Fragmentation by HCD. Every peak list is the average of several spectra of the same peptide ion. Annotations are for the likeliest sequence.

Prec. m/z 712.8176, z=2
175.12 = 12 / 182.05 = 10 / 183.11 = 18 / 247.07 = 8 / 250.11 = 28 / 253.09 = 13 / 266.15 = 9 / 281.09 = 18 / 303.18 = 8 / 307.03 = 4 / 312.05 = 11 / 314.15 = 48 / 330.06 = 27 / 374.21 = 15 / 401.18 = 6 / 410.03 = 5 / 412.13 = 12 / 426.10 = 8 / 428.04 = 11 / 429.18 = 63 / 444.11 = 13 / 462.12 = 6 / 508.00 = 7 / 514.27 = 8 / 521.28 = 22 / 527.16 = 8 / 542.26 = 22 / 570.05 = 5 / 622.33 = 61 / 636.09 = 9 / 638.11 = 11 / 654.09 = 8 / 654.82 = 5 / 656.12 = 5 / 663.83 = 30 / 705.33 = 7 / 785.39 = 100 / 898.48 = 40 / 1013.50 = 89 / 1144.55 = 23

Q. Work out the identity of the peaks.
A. 175.12: y1 +R; 303.18: y2 +Q; 374.21: y3 +A; 521.28: y4 +F; 622.33: y5 +T; 785.39: y6 +Y; 898.48: y7 +L; 1013.50: y8 +D; 1144.55: y9 +M; 281.09: b2 +S(+79.97)L; 412.13: b3 +M; 527.16: b4 +D; 183.11: b2-H3PO4; 314.15: b3-H3PO4; 429.18: b4-H3PO4; 542.26: b5-H3PO4; 705.33: b6-H3PO4; 253.09: a2; 663.83: parent-H3PO4++; 247.07: int MD

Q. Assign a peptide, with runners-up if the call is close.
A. S(+79.97)LMDLYTFAQR
Probability: 99%

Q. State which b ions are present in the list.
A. b2, b3 and b4.

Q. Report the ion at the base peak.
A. The peak at m/z 785.39 belongs to y6, i.e. the last 6 residues (YTFAQR), charge 1+.

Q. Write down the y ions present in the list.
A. y1, y2, y3, y4, y5, y6, y7, y8 and y9.

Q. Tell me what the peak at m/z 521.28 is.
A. That peak, m/z 521.28, is y4: the last 4 residues (FAQR), charge 1+.